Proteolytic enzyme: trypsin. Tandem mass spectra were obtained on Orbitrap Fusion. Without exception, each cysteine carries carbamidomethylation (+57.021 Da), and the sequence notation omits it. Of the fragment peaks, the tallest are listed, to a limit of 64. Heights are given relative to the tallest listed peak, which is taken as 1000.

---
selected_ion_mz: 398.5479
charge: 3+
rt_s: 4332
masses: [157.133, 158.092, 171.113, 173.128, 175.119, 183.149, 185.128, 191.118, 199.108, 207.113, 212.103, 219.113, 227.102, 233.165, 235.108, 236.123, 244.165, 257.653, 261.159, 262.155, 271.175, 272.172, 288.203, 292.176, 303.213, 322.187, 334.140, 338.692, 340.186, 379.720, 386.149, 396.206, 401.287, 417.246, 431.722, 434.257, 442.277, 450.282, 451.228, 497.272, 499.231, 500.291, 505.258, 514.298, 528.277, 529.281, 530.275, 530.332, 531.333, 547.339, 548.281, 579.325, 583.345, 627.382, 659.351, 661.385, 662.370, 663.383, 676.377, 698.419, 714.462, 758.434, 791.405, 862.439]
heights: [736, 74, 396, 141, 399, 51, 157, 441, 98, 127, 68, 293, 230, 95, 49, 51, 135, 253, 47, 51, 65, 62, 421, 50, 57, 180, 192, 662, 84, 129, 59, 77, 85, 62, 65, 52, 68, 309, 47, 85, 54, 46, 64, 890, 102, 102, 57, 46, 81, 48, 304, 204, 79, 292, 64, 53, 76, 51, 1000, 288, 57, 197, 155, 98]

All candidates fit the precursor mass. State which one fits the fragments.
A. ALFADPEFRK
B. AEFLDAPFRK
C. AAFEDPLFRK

Answer: A, ALFADPEFRK. Matched b and y ions: 11 for A, 4 for B and 2 for C.

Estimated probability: 99%
Assignments:
- 303.21: y_2 +RK
- 450.28: y_3 +F
- 579.33: y_4 +E
- 676.38: y_5 +P
- 338.69: y_5++
- 791.41: y_6 +D
- 396.21: y_6++
- 862.44: y_7 +A
- 431.72: y_7++
- 505.26: y_8++ +F
- 185.13: b_2 +AL
- 659.35: y_5-NH3
- 157.13: a_2
- 334.14: internal-FAD
- 530.28: internal-PEFR